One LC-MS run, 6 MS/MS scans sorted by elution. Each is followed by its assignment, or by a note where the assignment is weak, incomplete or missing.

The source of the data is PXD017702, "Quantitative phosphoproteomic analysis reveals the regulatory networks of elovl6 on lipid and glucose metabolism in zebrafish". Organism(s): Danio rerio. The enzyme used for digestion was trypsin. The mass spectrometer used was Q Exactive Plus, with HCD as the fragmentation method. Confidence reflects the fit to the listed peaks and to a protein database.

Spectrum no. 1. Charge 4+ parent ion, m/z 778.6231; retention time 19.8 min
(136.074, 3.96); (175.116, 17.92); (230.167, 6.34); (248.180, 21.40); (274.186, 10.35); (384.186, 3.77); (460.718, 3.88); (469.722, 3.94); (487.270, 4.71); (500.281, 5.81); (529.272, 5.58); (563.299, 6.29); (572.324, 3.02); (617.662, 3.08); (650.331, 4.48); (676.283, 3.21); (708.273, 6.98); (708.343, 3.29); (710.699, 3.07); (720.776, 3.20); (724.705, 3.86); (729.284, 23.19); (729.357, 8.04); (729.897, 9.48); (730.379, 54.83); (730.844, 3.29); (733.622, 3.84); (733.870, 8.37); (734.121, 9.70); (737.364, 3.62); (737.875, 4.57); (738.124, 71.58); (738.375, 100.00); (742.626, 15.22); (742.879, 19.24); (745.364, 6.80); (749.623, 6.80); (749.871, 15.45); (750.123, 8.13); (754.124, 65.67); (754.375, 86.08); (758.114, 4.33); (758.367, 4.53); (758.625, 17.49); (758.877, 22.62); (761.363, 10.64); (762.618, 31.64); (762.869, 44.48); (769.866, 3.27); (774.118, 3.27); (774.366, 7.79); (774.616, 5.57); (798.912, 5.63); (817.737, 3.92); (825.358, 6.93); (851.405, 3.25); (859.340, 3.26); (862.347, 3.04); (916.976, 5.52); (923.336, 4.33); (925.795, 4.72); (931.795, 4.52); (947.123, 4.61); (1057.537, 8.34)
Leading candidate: (+229.16)-TYS(+79.97)M(+15.99)DGPNAPRPQSARPPPHEVPER
Confidence: 0.70
Other possibilities: (+229.16)-T(+79.97)YSM(+15.99)DGPNAPRPQSARPPPHEVPER [0.20]
The peaks do not settle the modification site.
Assigned peaks under the best match:
(136.074, 3.96) <imm Y>; (175.116, 17.92) <y(1)>; (230.167, 6.34) <intact tag>; (248.180, 21.40) <?>; (274.186, 10.35) <?>; (384.186, 3.77) <y(3)-NH3>; (460.718, 3.88) <?>; (469.722, 3.94) <?>; (487.270, 4.71) <?>; (500.281, 5.81) <y(4)>; (529.272, 5.58) <y(9)^2>; (563.299, 6.29) <b(3)-H3PO4>; (572.324, 3.02) <?>; (617.662, 3.08) <?>; (650.331, 4.48) <?>; (676.283, 3.21) <?>; (708.273, 6.98) <?>; (708.343, 3.29) <?>; (710.699, 3.07) <?>; (720.776, 3.20) <?>; (724.705, 3.86) <?>; (729.284, 23.19) <?>; (729.357, 8.04) <?>; (729.897, 9.48) <?>; (730.379, 54.83) <y(20)^3>; (730.844, 3.29) <?>; (733.622, 3.84) <?>; (733.870, 8.37) <?>; (734.121, 9.70) <?>; (737.364, 3.62) <?>; (737.875, 4.57) <?>; (738.124, 71.58) <?>; (738.375, 100.00) <?>; (742.626, 15.22) <?>; (742.879, 19.24) <?>; (745.364, 6.80) <?>; (749.623, 6.80) <?>; (749.871, 15.45) <?>; (750.123, 8.13) <?>; (754.124, 65.67) <p-H3PO4^4>; (754.375, 86.08) <p-H3PO4^4 iso1>; (758.114, 4.33) <?>; (758.367, 4.53) <?>; (758.625, 17.49) <?>; (758.877, 22.62) <?>; (761.363, 10.64) <?>; (762.618, 31.64) <p-CH4SO^4>; (762.869, 44.48) <p-CH4SO^4 iso1>; (769.866, 3.27) <?>; (774.118, 3.27) <p-H2O^4>; (774.366, 7.79) <p-NH3^4>; (774.616, 5.57) <p-NH3^4 iso1>; (798.912, 5.63) <y(14)^2>; (817.737, 3.92) <y(22)^3>; (825.358, 6.93) <b(5)-H3PO4>; (851.405, 3.25) <?>; (859.340, 3.26) <b(5)-CH4SO>; (862.347, 3.04) <?>; (916.976, 5.52) <y(16)-NH3^2>; (923.336, 4.33) <b(5)>; (925.795, 4.72) <?>; (931.795, 4.52) <?>; (947.123, 4.61) <?>; (1057.537, 8.34) <y(9)>

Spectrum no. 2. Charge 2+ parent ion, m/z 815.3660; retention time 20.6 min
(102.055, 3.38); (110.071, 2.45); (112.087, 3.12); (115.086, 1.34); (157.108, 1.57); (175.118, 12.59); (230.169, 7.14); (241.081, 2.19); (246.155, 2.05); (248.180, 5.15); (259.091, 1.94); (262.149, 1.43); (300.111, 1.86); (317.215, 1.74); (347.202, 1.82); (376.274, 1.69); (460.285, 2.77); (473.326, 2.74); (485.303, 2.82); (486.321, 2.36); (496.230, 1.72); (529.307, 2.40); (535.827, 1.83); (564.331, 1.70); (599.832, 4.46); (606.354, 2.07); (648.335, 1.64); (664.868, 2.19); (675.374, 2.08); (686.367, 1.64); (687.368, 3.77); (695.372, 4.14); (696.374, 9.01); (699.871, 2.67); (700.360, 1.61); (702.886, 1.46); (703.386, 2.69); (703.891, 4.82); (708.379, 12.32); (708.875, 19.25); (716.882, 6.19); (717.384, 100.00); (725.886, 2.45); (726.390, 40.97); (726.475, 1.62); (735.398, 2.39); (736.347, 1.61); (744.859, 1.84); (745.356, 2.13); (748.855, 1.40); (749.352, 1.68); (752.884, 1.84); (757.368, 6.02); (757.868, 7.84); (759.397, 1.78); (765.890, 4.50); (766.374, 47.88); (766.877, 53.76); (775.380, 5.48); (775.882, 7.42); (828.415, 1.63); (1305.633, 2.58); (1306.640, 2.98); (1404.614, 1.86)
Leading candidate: (+229.16)-GYRS(+79.97)TES(+79.97)LTAR
Confidence: 0.90
Other possibilities: (+229.16)-GYRS(+79.97)T(+79.97)ESLTAR [0.05]
The peaks do not settle the modification site.
Calculated monoisotopic mass: 1628.7164 Da; Precursor mass error: +0.7 ppm; Share of listed intensity explained: 32%
Assigned peaks under the best match:
(102.055, 3.38) <imm E>; (110.071, 2.45) <?>; (112.087, 3.12) <imm R-NH3>; (115.086, 1.34) <?>; (157.108, 1.57) <y(1)-H2O>; (175.118, 12.59) <y(1)>; (230.169, 7.14) <intact tag>; (241.081, 2.19) <?>; (246.155, 2.05) <y(2)>; (248.180, 5.15) <?>; (259.091, 1.94) <?>; (262.149, 1.43) <?>; (300.111, 1.86) <?>; (317.215, 1.74) <?>; (347.202, 1.82) <y(3)>; (376.274, 1.69) <?>; (460.285, 2.77) <y(4)>; (473.326, 2.74) <?>; (485.303, 2.82) <?>; (486.321, 2.36) <?>; (496.230, 1.72) <?>; (529.307, 2.40) <y(5)-H3PO4>; (535.827, 1.83) <?>; (564.331, 1.70) <?>; (599.832, 4.46) <?>; (606.354, 2.07) <b(3)>; (648.335, 1.64) <?>; (664.868, 2.19) <?>; (675.374, 2.08) <b(4)-H3PO4>; (686.367, 1.64) <?>; (687.368, 3.77) <?>; (695.372, 4.14) <?>; (696.374, 9.01) <?>; (699.871, 2.67) <?>; (700.360, 1.61) <?>; (702.886, 1.46) <?>; (703.386, 2.69) <?>; (703.891, 4.82) <?>; (708.379, 12.32) <?>; (708.875, 19.25) <?>; (716.882, 6.19) <?>; (717.384, 100.00) <?>; (725.886, 2.45) <?>; (726.390, 40.97) <?>; (726.475, 1.62) <?>; (735.398, 2.39) <?>; (736.347, 1.61) <?>; (744.859, 1.84) <?>; (745.356, 2.13) <?>; (748.855, 1.40) <?>; (749.352, 1.68) <?>; (752.884, 1.84) <?>; (757.368, 6.02) <?>; (757.868, 7.84) <?>; (759.397, 1.78) <y(7)-H3PO4>; (765.890, 4.50) <?>; (766.374, 47.88) <p-H3PO4^2>; (766.877, 53.76) <p-H3PO4^2 iso1>; (775.380, 5.48) <?>; (775.882, 7.42) <?>; (828.415, 1.63) <?>; (1305.633, 2.58) <?>; (1306.640, 2.98) <?>; (1404.614, 1.86) <?>

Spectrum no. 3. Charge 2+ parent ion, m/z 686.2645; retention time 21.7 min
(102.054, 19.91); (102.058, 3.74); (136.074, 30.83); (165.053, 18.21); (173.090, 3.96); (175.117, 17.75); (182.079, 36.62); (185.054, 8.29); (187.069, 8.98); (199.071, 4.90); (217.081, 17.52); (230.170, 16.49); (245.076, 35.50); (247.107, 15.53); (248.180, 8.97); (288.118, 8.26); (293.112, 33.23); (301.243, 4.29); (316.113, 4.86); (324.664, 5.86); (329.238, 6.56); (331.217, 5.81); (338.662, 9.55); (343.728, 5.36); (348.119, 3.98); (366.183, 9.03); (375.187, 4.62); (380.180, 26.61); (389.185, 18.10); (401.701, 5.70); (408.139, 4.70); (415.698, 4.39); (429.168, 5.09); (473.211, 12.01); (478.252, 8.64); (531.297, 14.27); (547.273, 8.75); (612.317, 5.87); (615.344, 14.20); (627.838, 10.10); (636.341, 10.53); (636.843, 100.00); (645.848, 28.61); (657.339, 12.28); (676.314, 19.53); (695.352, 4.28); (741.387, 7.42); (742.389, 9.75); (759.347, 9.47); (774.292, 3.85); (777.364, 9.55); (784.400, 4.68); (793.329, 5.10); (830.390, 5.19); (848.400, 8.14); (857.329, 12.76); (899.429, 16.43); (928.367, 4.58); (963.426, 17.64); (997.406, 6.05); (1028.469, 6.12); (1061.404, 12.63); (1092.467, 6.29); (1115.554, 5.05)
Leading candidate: (+229.16)-TM(+15.99)S(+79.97)ETADEY
Confidence: 0.99
Calculated monoisotopic mass: 1370.5152 Da; Precursor mass error: -0.5 ppm; Share of listed intensity explained: 34%
Assigned peaks:
(102.054, 19.91) <imm E>; (102.058, 3.74) <?>; (136.074, 30.83) <imm Y>; (165.053, 18.21) <?>; (173.090, 3.96) <?>; (175.117, 17.75) <?>; (182.079, 36.62) <y(1)>; (185.054, 8.29) <?>; (187.069, 8.98) <?>; (199.071, 4.90) <?>; (217.081, 17.52) <?>; (230.170, 16.49) <intact tag>; (245.076, 35.50) <?>; (247.107, 15.53) <?>; (248.180, 8.97) <?>; (288.118, 8.26) <int. TAD>; (293.112, 33.23) <y(2)-H2O>; (301.243, 4.29) <?>; (316.113, 4.86) <int. ADE>; (324.664, 5.86) <?>; (329.238, 6.56) <?>; (331.217, 5.81) <b(1)>; (338.662, 9.55) <?>; (343.728, 5.36) <?>; (348.119, 3.98) <?>; (366.183, 9.03) <?>; (375.187, 4.62) <?>; (380.180, 26.61) <?>; (389.185, 18.10) <?>; (401.701, 5.70) <?>; (408.139, 4.70) <y(3)-H2O>; (415.698, 4.39) <?>; (429.168, 5.09) <?>; (473.211, 12.01) <?>; (478.252, 8.64) <b(2)>; (531.297, 14.27) <?>; (547.273, 8.75) <b(3)-H3PO4>; (612.317, 5.87) <?>; (615.344, 14.20) <?>; (627.838, 10.10) <?>; (636.341, 10.53) <?>; (636.843, 100.00) <?>; (645.848, 28.61) <?>; (657.339, 12.28) <?>; (676.314, 19.53) <b(4)-H3PO4>; (695.352, 4.28) <?>; (741.387, 7.42) <?>; (742.389, 9.75) <?>; (759.347, 9.47) <?>; (774.292, 3.85) <b(4)>; (777.364, 9.55) <b(5)-H3PO4>; (784.400, 4.68) <?>; (793.329, 5.10) <?>; (830.390, 5.19) <?>; (848.400, 8.14) <b(6)-H3PO4>; (857.329, 12.76) <b(5)-H2O>; (899.429, 16.43) <?>; (928.367, 4.58) <b(6)-H2O>; (963.426, 17.64) <b(7)-H3PO4>; (997.406, 6.05) <b(7)-CH4SO>; (1028.469, 6.12) <?>; (1061.404, 12.63) <b(7)>; (1092.467, 6.29) <b(8)-H3PO4>; (1115.554, 5.05) <?>

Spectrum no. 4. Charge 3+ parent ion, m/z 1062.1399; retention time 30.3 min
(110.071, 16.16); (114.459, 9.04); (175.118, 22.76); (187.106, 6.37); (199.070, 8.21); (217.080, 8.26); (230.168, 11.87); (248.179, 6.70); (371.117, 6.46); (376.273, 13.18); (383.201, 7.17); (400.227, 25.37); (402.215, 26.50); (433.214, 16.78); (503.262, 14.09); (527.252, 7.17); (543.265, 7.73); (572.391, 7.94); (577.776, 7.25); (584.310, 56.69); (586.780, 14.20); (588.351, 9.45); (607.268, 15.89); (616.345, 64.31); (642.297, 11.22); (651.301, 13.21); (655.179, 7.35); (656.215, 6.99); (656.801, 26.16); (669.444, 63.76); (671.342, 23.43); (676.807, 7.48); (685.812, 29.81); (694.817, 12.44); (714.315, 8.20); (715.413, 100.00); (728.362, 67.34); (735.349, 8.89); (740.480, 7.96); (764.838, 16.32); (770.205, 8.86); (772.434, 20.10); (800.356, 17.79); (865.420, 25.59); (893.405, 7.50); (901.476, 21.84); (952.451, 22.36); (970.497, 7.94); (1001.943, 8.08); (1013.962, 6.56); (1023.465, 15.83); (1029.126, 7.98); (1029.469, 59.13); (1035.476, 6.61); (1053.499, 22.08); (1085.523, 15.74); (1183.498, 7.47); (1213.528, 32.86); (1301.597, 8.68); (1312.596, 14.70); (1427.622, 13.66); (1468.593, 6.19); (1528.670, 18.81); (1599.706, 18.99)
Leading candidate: (+229.16)-GDTIVGES(+79.97)DSESVATDVC(+57.02)TSHGSPSPQR
Confidence: 0.98
Calculated monoisotopic mass: 3183.3866 Da; Precursor mass error: +3.5 ppm; Share of listed intensity explained: 75%
Assigned peaks:
(110.071, 16.16) <imm H>; (114.459, 9.04) <?>; (175.118, 22.76) <y(1)>; (187.106, 6.37) <int. SV>; (199.070, 8.21) <int. DT-H2O>; (217.080, 8.26) <int. DT>; (230.168, 11.87) <intact tag>; (248.179, 6.70) <?>; (371.117, 6.46) <?>; (376.273, 13.18) <?>; (383.201, 7.17) <y(3)-NH3>; (400.227, 25.37) <y(3)>; (402.215, 26.50) <b(2)>; (433.214, 16.78) <y(8)^2>; (503.262, 14.09) <b(3)>; (527.252, 7.17) <y(10)^2>; (543.265, 7.73) <?>; (572.391, 7.94) <?>; (577.776, 7.25) <?>; (584.310, 56.69) <y(5)>; (586.780, 14.20) <?>; (588.351, 9.45) <a(4)>; (607.268, 15.89) <y(11)^2>; (616.345, 64.31) <b(4)>; (642.297, 11.22) <?>; (651.301, 13.21) <?>; (655.179, 7.35) <?>; (656.215, 6.99) <?>; (656.801, 26.16) <y(12)^2>; (669.444, 63.76) <?>; (671.342, 23.43) <y(6)>; (676.807, 7.48) <?>; (685.812, 29.81) <?>; (694.817, 12.44) <?>; (714.315, 8.20) <y(13)^2>; (715.413, 100.00) <b(5)>; (728.362, 67.34) <y(7)>; (735.349, 8.89) <?>; (740.480, 7.96) <?>; (764.838, 16.32) <y(14)^2>; (770.205, 8.86) <?>; (772.434, 20.10) <b(6)>; (800.356, 17.79) <y(15)^2>; (865.420, 25.59) <y(8)>; (893.405, 7.50) <y(17)^2>; (901.476, 21.84) <b(7)>; (952.451, 22.36) <y(9)>; (970.497, 7.94) <b(8)-H3PO4>; (1001.943, 8.08) <?>; (1013.962, 6.56) <?>; (1023.465, 15.83) <?>; (1029.126, 7.98) <?>; (1029.469, 59.13) <p-H3PO4^3>; (1035.476, 6.61) <?>; (1053.499, 22.08) <y(10)>; (1085.523, 15.74) <b(9)-H3PO4>; (1183.498, 7.47) <b(9)>; (1213.528, 32.86) <y(11)>; (1301.597, 8.68) <b(11)-H3PO4>; (1312.596, 14.70) <y(12)>; (1427.622, 13.66) <y(13)>; (1468.593, 6.19) <b(12)-H2O>; (1528.670, 18.81) <y(14)>; (1599.706, 18.99) <y(15)>

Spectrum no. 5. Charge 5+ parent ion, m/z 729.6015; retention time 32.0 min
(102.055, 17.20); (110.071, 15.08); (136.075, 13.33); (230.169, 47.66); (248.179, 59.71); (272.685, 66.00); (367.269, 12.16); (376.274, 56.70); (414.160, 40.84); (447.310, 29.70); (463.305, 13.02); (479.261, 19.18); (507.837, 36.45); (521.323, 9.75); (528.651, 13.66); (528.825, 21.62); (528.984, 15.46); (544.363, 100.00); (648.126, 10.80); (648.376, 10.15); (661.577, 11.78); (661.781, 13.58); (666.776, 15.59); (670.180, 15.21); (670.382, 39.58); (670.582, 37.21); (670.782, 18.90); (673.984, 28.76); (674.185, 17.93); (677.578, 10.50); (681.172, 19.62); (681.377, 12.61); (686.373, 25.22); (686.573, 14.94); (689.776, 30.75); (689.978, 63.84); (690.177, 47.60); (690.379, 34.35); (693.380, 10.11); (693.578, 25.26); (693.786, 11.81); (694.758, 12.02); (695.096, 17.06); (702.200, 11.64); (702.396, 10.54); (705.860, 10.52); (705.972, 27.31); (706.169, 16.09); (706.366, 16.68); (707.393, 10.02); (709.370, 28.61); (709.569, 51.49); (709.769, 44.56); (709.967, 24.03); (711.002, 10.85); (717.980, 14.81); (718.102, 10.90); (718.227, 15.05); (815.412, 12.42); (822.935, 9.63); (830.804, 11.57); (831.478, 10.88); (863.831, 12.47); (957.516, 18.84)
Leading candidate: (+229.16)-SIPPRPK(+229.16)PPSGK(+229.16)S(+79.97)T(+79.97)PVNVPGSGDPAK(+229.16)
Confidence: 0.15
Other possibilities: (+229.16)-SIPPRPK(+229.16)PPS(+79.97)GK(+229.16)ST(+79.97)PVNVPGSGDPAK(+229.16) [0.15]; (+229.16)-SIPPRPK(+229.16)PPS(+79.97)GK(+229.16)S(+79.97)TPVNVPGSGDPAK(+229.16) [0.10]; (+229.16)-S(+79.97)IPPRPK(+229.16)PPSGK(+229.16)ST(+79.97)PVNVPGSGDPAK(+229.16) [0.10]
The peaks do not settle the modification site.
Assigned peaks under the best match:
(102.055, 17.20) <?>; (110.071, 15.08) <?>; (136.075, 13.33) <?>; (230.169, 47.66) <intact tag>; (248.179, 59.71) <?>; (272.685, 66.00) <y(3)^2>; (367.269, 12.16) <?>; (376.274, 56.70) <y(1)>; (414.160, 40.84) <?>; (447.310, 29.70) <y(2)>; (463.305, 13.02) <?>; (479.261, 19.18) <y(8)^2>; (507.837, 36.45) <?>; (521.323, 9.75) <?>; (528.651, 13.66) <?>; (528.825, 21.62) <?>; (528.984, 15.46) <?>; (544.363, 100.00) <y(3)>; (648.126, 10.80) <?>; (648.376, 10.15) <?>; (661.577, 11.78) <?>; (661.781, 13.58) <?>; (666.776, 15.59) <?>; (670.180, 15.21) <?>; (670.382, 39.58) <?>; (670.582, 37.21) <?>; (670.782, 18.90) <?>; (673.984, 28.76) <?>; (674.185, 17.93) <?>; (677.578, 10.50) <?>; (681.172, 19.62) <?>; (681.377, 12.61) <?>; (686.373, 25.22) <?>; (686.573, 14.94) <?>; (689.776, 30.75) <?>; (689.978, 63.84) <?>; (690.177, 47.60) <?>; (690.379, 34.35) <?>; (693.380, 10.11) <?>; (693.578, 25.26) <?>; (693.786, 11.81) <?>; (694.758, 12.02) <?>; (695.096, 17.06) <?>; (702.200, 11.64) <?>; (702.396, 10.54) <?>; (705.860, 10.52) <?>; (705.972, 27.31) <?>; (706.169, 16.09) <?>; (706.366, 16.68) <?>; (707.393, 10.02) <?>; (709.370, 28.61) <?>; (709.569, 51.49) <?>; (709.769, 44.56) <?>; (709.967, 24.03) <?>; (711.002, 10.85) <?>; (717.980, 14.81) <?>; (718.102, 10.90) <?>; (718.227, 15.05) <?>; (815.412, 12.42) <?>; (822.935, 9.63) <?>; (830.804, 11.57) <?>; (831.478, 10.88) <?>; (863.831, 12.47) <?>; (957.516, 18.84) <y(8)>

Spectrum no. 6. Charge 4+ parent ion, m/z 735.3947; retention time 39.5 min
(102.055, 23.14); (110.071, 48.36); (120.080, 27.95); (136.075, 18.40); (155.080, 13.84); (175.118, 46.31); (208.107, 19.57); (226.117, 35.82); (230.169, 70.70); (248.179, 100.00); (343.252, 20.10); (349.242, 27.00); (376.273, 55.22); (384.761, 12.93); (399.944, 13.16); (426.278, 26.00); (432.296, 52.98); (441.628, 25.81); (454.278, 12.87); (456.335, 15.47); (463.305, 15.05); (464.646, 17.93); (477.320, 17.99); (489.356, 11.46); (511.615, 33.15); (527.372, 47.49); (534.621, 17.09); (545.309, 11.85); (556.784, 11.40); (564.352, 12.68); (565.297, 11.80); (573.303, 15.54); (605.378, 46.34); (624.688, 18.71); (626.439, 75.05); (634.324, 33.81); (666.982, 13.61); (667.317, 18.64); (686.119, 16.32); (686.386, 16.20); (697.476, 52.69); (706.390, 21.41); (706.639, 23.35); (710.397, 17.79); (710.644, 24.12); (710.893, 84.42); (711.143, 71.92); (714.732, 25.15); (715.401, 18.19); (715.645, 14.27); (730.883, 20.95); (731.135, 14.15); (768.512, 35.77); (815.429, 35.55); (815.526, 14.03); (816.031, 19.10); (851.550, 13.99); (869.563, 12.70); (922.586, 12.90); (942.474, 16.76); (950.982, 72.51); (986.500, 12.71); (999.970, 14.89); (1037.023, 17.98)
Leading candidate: (+229.16)-LLAVAATAPSDS(+79.97)PNREEVFK(+229.16)ER
Confidence: 0.75
Other possibilities: (+229.16)-LLAVAATAPS(+79.97)DSPNREEVFK(+229.16)ER [0.25]
The peaks do not settle the modification site.
Assigned peaks under the best match:
(102.055, 23.14) <imm E>; (110.071, 48.36) <?>; (120.080, 27.95) <imm F>; (136.075, 18.40) <?>; (155.080, 13.84) <?>; (175.118, 46.31) <y(1)>; (208.107, 19.57) <?>; (226.117, 35.82) <?>; (230.169, 70.70) <intact tag>; (248.179, 100.00) <?>; (343.252, 20.10) <b(1)>; (349.242, 27.00) <?>; (376.273, 55.22) <?>; (384.761, 12.93) <?>; (399.944, 13.16) <?>; (426.278, 26.00) <?>; (432.296, 52.98) <?>; (441.628, 25.81) <?>; (454.278, 12.87) <y(5)^2>; (456.335, 15.47) <b(2)>; (463.305, 15.05) <?>; (464.646, 17.93) <?>; (477.320, 17.99) <?>; (489.356, 11.46) <?>; (511.615, 33.15) <y(10)^3>; (527.372, 47.49) <b(3)>; (534.621, 17.09) <?>; (545.309, 11.85) <?>; (556.784, 11.40) <?>; (564.352, 12.68) <?>; (565.297, 11.80) <?>; (573.303, 15.54) <?>; (605.378, 46.34) <?>; (624.688, 18.71) <?>; (626.439, 75.05) <b(4)>; (634.324, 33.81) <?>; (666.982, 13.61) <y(14)^3>; (667.317, 18.64) <y(14)^3 iso1>; (686.119, 16.32) <?>; (686.386, 16.20) <?>; (697.476, 52.69) <b(5)>; (706.390, 21.41) <?>; (706.639, 23.35) <?>; (710.397, 17.79) <?>; (710.644, 24.12) <?>; (710.893, 84.42) <p-H3PO4^4>; (711.143, 71.92) <p-H3PO4^4 iso1>; (714.732, 25.15) <?>; (715.401, 18.19) <?>; (715.645, 14.27) <?>; (730.883, 20.95) <p-H2O^4>; (731.135, 14.15) <p-NH3^4>; (768.512, 35.77) <b(6)>; (815.429, 35.55) <?>; (815.526, 14.03) <?>; (816.031, 19.10) <?>; (851.550, 13.99) <b(7)-H2O>; (869.563, 12.70) <b(7)>; (922.586, 12.90) <b(8)-H2O>; (942.474, 16.76) <?>; (950.982, 72.51) <y(14)-H3PO4^2>; (986.500, 12.71) <y(15)-H3PO4^2>; (999.970, 14.89) <y(14)^2>; (1037.023, 17.98) <y(16)-H3PO4^2>